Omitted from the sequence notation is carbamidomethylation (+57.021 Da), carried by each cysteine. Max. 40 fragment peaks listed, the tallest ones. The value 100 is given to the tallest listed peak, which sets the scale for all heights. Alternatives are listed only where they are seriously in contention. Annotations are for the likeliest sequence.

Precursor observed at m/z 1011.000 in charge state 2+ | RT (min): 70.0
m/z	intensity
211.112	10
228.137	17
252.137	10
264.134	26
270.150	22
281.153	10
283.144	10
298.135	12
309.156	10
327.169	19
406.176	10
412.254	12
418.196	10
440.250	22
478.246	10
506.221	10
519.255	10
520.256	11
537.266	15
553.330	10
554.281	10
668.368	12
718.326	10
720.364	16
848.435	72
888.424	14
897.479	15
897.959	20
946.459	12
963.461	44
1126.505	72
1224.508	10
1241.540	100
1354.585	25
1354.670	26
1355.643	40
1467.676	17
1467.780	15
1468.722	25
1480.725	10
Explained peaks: 478.25 = y4; 720.36 = y6 +LE; 848.44 = y7 +Q; 963.46 = y8 +D; 1126.51 = y9 +Y; 1241.54 = y10 +D; 228.14 = b2 +LN; 1224.51 = y10-17; 888.42 = y16-18^2; 211.11 = b2-17; 537.27 = b6-17; 327.17 = internal PATG; 440.25 = internal PATGL
Best hit: LNPATGLIDYDQLEMTAR (prob. 90%)
Mods: none | Chemical formula: C87H141N23O30S | Monoisotopic mass: 2019.9935 Da | Matched intensity: 51% | Bonds covered: 7 of 17 | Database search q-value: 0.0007 | Neutral mass: 2019.985 Da | Order taken from the database: L1-N2, P3-I8, L13-E14, M15-R18

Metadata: Sample: Oncorhynchus mykiss. Sample details: material: posterior intestinal mucosa; treatment: Yersinia ruckeri biotype 2 (A7959-11) bath exposure; time: 3 days post exposure; extract: FASP tryptic digest. The protease used was trypsin. Instrument | TripleTOF 5600.